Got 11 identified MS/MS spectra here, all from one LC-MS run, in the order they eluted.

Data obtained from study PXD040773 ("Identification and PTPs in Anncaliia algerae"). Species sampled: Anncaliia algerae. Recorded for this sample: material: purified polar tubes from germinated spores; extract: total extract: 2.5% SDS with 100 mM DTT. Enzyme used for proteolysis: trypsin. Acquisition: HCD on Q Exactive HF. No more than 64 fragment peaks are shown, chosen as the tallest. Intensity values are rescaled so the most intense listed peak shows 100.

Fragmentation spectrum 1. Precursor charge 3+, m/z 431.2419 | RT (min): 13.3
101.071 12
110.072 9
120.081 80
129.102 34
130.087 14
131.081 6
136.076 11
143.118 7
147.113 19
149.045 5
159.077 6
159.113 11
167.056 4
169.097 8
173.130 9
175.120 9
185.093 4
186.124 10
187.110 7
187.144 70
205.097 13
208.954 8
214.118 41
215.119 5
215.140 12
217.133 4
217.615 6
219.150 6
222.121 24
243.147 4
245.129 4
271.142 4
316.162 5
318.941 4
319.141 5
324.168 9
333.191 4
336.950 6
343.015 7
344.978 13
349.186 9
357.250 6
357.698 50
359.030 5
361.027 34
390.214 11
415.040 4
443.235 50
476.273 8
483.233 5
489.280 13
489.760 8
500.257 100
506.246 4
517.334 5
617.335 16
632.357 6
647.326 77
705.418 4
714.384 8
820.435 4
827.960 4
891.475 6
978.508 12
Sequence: TIVSADSTELKK (confidence 99%)
Mass error: +0.6 ppm
Measured neutral mass: 1290.704 Da
Fragment ions:
- 147.11: y1
- 517.33: y4
- 705.42: y6
- 820.44: y7
- 891.48: y8
- 978.51: y9
- 489.76: y9²⁺
- 215.14: b2
- 129.10: y1-H2O
- 130.09: y1-NH3
- 187.14: a2

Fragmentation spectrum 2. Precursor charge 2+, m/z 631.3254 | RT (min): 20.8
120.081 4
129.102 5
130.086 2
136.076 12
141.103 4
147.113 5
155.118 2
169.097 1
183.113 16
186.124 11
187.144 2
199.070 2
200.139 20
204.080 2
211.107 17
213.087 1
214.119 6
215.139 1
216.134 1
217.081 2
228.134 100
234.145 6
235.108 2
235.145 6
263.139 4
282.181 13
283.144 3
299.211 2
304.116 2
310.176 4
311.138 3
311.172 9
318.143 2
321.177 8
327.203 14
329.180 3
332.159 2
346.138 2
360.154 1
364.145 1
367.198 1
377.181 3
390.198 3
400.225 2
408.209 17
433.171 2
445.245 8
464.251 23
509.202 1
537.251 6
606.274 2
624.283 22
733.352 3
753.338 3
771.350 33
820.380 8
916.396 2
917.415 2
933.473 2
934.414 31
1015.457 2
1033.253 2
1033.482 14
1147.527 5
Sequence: NLTISGPDPGYK (confidence 99%)
Mass error: +1.0 ppm
Measured neutral mass: 1260.636 Da
Fragment ions:
- 147.11: y1
- 310.18: y2
- 367.20: y3
- 464.25: y4
- 733.35: y7
- 820.38: y8
- 933.47: y9
- 228.13: b2
- 329.18: b3
- 129.10: y1-H2O
- 130.09: y1-NH3
- 211.11: b2-NH3
- 311.17: b3-H2O
- 200.14: a2
- 187.14: LT-CO internal
- 213.09: PD internal
- 215.14: LT internal
- 318.14: PGY internal
- 433.17: DPGY internal
- 136.08: Imm-Y

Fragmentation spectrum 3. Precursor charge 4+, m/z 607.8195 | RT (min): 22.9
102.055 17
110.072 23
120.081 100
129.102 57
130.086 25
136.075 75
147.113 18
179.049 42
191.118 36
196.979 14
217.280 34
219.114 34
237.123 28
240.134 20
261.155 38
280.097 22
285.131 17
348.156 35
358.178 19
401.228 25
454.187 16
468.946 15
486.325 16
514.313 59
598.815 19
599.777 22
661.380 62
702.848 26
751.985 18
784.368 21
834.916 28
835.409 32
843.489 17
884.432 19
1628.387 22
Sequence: RPFIFVTYNTEKEKDEAVNK (confidence 90%)
Mass error: +2.2 ppm
Measured neutral mass: 2427.249 Da
Fragment ions:
- 147.11: y1
- 261.16: y2
- 702.85: y12²⁺
- 834.92: y14²⁺
- 884.43: y15²⁺
- 401.23: b3
- 514.31: b4
- 661.38: b5
- 129.10: y1-H2O
- 130.09: y1-NH3
- 843.49: b7-H2O
- 102.06: Imm-E
- 120.08: Imm-F
- 136.08: Imm-Y

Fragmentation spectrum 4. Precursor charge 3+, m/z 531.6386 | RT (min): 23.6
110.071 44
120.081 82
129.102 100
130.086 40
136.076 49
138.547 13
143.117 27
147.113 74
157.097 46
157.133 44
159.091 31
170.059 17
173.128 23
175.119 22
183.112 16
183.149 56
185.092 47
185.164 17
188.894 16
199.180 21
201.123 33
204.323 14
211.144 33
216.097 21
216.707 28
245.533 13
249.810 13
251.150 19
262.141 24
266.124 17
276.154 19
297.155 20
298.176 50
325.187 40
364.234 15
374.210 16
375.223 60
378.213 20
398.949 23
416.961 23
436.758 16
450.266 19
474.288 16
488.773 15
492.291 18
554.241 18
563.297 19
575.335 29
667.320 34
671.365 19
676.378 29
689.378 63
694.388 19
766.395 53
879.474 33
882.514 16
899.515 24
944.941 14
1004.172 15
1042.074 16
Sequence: ILHQTTPLNTVLDK (confidence 99%)
Mass error: +0.4 ppm
Measured neutral mass: 1591.894 Da
Fragment ions:
- 147.11: y1
- 262.14: y2
- 375.22: y3
- 474.29: y4
- 575.34: y5
- 689.38: y6
- 899.52: y8
- 450.27: y8²⁺
- 364.23: b3
- 492.29: b4
- 694.39: b6
- 129.10: y1-H2O
- 130.09: y1-NH3
- 671.37: y6-H2O
- 676.38: b6-H2O
- 199.18: a2
- 325.19: PLN internal
- 110.07: Imm-H

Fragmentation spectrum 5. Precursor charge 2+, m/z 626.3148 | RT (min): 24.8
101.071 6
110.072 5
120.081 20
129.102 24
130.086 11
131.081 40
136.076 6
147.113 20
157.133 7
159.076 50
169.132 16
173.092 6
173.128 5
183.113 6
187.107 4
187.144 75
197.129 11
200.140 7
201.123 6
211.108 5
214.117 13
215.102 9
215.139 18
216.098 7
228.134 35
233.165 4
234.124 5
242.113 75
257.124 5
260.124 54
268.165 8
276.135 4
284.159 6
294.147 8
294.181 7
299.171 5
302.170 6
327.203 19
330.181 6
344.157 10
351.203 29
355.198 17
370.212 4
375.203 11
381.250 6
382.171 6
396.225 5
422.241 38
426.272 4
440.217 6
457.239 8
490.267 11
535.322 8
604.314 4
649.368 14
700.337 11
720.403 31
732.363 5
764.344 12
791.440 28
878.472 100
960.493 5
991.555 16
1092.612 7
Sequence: INFIC[+57.0215]NPVM[+15.9949]K (confidence 90%)
Mass error: -0.1 ppm
Measured neutral mass: 1250.615 Da
Fragment ions:
- 147.11: y1
- 294.15: y2
- 490.27: y4
- 604.31: y5
- 764.34: y6
- 228.13: b2
- 375.20: b3
- 129.10: y1-H2O
- 130.09: y1-NH3
- 276.14: y2-H2O
- 426.27: y4-CH4SO
- 960.49: y8-CH4SO
- 211.11: b2-NH3
- 200.14: a2
- 120.08: Imm-F
Apparently also in the isolation window: SATISAANIAGFK/2 at m/z 625.84, with b2 159.08, b3 260.12, y2 294.18, y3 351.20, y4 422.24, y5 535.32, y6 649.37, y7 720.40, y8 791.44, y9 878.47, y10 991.56

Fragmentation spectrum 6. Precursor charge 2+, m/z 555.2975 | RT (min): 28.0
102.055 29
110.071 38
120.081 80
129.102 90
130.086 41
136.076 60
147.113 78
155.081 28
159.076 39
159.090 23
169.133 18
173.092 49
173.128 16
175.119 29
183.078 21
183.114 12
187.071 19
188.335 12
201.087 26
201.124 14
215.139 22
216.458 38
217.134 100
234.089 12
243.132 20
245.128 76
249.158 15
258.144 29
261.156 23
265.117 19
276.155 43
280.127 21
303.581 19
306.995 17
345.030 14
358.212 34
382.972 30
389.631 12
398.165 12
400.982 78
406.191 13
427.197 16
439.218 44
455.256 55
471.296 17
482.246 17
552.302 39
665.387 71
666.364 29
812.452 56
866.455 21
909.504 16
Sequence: EAPFIIYEK (confidence 99%)
Mass error: -0.0 ppm
Measured neutral mass: 1108.580 Da
Fragment ions:
- 147.11: y1
- 276.16: y2
- 439.22: y3
- 552.30: y4
- 665.39: y5
- 812.45: y6
- 909.50: y7
- 455.26: y7²⁺
- 201.09: b2
- 129.10: y1-H2O
- 130.09: y1-NH3
- 258.14: y2-H2O
- 183.08: b2-H2O
- 280.13: b3-H2O
- 427.20: b4-H2O
- 102.06: a1
- 173.09: a2
- 217.13: PF-CO internal
- 245.13: PF internal
- 358.21: PFI internal
- 471.30: PFII internal
- 120.08: Imm-F
- 136.08: Imm-Y

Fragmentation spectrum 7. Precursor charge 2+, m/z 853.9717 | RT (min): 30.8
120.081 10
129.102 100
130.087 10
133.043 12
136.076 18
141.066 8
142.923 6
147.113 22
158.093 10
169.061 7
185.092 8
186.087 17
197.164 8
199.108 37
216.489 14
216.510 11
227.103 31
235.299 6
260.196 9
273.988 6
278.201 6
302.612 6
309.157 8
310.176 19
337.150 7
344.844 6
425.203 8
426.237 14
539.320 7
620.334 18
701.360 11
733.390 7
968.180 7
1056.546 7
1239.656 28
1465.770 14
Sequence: KIPEPSLQIIYDYK (confidence 90%)
Mass error: -0.1 ppm
Measured neutral mass: 1705.929 Da
Fragment ions:
- 147.11: y1
- 310.18: y2
- 425.20: y3
- 701.36: y5
- 1239.66: y10
- 620.33: y10²⁺
- 1465.77: y12
- 733.39: y12²⁺
- 129.10: y1-H2O
- 130.09: y1-NH3
- 426.24: PSLQ internal
- 539.32: PSLQI internal
- 136.08: Imm-Y

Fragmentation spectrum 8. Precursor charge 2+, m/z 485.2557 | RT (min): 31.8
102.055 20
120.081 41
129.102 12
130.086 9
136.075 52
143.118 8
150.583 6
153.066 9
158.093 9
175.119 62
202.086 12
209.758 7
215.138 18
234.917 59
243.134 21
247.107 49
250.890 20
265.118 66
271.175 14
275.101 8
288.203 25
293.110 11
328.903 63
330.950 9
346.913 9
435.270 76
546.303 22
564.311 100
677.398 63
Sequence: EYLEFLR (confidence 99%)
Mass error: +0.1 ppm
Measured neutral mass: 968.497 Da
Fragment ions:
- 175.12: y1
- 288.20: y2
- 435.27: y3
- 564.31: y4
- 677.40: y5
- 293.11: b2
- 158.09: y1-NH3
- 271.18: y2-NH3
- 546.30: y4-H2O
- 275.10: b2-H2O
- 102.06: a1
- 265.12: a2
- 215.14: LE-CO internal
- 243.13: LE internal
- 120.08: Imm-F
- 136.08: Imm-Y

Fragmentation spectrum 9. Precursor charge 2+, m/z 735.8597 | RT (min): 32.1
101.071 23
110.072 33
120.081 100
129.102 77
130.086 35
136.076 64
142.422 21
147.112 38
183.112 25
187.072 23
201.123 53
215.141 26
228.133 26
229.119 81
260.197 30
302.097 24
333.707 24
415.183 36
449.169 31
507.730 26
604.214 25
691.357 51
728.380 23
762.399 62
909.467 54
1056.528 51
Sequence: IDADFFASESQIK (confidence 99%)
Mass error: +0.7 ppm
Measured neutral mass: 1469.705 Da
Fragment ions:
- 147.11: y1
- 260.20: y2
- 691.36: y6
- 762.40: y7
- 909.47: y8
- 1056.53: y9
- 229.12: b2
- 415.18: b4
- 129.10: y1-H2O
- 130.09: y1-NH3
- 201.12: a2
- 187.07: DA internal
- 302.10: DAD internal
- 449.17: DADF internal
- 101.07: Imm-Q
- 120.08: Imm-F

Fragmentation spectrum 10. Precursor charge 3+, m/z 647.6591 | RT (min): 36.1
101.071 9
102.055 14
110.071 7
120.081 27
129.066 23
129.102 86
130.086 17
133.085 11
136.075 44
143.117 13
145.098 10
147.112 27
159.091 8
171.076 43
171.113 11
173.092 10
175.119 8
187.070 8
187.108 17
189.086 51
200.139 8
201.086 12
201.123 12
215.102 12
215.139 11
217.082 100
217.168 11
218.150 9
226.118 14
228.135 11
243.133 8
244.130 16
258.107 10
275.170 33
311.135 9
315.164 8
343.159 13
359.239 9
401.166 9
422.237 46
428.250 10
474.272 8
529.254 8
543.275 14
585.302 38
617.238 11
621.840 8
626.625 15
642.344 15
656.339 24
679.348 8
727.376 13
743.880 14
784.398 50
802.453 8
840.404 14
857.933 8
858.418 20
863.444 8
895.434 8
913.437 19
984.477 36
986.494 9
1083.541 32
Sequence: TDVDADKIVAEGAAYFGAK (confidence 99%)
Mass error: +1.4 ppm
Measured neutral mass: 1939.955 Da
Fragment ions:
- 147.11: y1
- 218.15: y2
- 275.17: y3
- 422.24: y4
- 585.30: y5
- 656.34: y6
- 727.38: y7
- 784.40: y8
- 913.44: y9
- 984.48: y10
- 1083.54: y11
- 217.08: b2
- 617.24: b6
- 858.42: b8
- 129.10: y1-H2O
- 130.09: y1-NH3
- 200.14: y2-H2O
- 201.12: y2-NH3
- 895.43: y9-H2O
- 840.40: b8-H2O
- 189.09: a2
- 101.07: GA-CO internal
- 129.07: GA internal
- 143.12: VA-CO internal
- 171.11: VA internal
- 173.09: AE-CO internal
- 187.07: DA internal
- 187.11: DV-CO internal
- 201.09: AE internal
- 215.10: DV internal
- 244.13: DK internal
- 258.11: AEG internal
- 315.16: ADK internal
- 401.17: DVDA internal
- 428.25: ADKI internal
- 102.06: Imm-E
- 120.08: Imm-F
- 136.08: Imm-Y

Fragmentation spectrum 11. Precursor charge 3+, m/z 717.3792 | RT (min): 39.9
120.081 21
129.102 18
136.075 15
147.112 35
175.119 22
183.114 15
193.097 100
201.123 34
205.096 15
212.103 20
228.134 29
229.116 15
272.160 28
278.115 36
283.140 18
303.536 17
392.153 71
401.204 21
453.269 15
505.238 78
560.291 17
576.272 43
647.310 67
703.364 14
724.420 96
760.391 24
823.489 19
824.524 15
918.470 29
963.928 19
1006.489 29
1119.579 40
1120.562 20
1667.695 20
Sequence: DIIQNHVGEIIGTLAAGTGDR (confidence 90%)
Mass error: +1.4 ppm
Measured neutral mass: 2149.116 Da
Fragment ions:
- 175.12: y1
- 505.24: y5
- 576.27: y6
- 647.31: y7
- 760.39: y8
- 918.47: y10
- 229.12: b2
- 1006.49: b9
- 1119.58: b10
- 560.29: b10²⁺
- 201.12: a2
- 272.16: IGT internal